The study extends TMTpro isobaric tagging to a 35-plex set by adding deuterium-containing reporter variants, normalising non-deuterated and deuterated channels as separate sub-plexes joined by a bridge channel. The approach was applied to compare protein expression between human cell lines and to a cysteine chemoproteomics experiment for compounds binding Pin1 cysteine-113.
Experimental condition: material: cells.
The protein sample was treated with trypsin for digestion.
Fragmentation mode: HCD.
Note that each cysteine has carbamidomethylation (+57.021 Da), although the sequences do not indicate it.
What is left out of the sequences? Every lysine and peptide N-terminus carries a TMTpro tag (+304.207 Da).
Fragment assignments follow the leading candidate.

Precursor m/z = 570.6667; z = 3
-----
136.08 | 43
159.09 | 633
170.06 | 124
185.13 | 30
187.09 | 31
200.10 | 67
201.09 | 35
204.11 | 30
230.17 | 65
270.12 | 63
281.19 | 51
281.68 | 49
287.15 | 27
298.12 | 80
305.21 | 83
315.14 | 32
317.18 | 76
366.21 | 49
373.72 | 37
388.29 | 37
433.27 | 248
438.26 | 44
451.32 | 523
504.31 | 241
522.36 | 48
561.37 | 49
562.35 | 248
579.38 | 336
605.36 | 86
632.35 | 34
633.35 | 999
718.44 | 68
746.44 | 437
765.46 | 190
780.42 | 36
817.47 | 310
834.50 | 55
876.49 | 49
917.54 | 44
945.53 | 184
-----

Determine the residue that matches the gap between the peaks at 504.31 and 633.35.
Between the peaks lies a gap of 129.04, matching glutamate (E), for which the residue mass is 129.04.

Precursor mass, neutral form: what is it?
1708.978 Da, calculated as (m/z − 1.00728) × 3.

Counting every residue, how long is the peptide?
9 residues.

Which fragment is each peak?
451.32 = y1 +K, 579.38 = y2 +Q, 765.46 = y3 +W, 433.27 = b1 +Q, 504.31 = b2 +A, 633.35 = b3 +E, 746.44 = b4 +L, 817.47 = b5 +A, 945.53 = b6 +Q, 561.37 = y2-H2O, 562.35 = y2-NH3, 281.68 = y2-NH3 2+, 876.49 = y4-NH3, 605.36 = a3, 718.44 = a4, 917.54 = a6, 185.13 = internal-LA, 200.10 = internal-AQ, 201.09 = internal-AE, 287.15 = internal-QW-CO, 315.14 = internal-QW, 159.09 = immonium W, 305.21 = whole tag

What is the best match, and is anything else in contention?
QAELAQWQK (prob. 99%)

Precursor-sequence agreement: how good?
We calculate m/z 570.6659, so the error is +1.5 ppm.

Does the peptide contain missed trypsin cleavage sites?
None.

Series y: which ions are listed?
y1, y2 and y3.

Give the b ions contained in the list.
b1, b2, b3, b4, b5 and b6.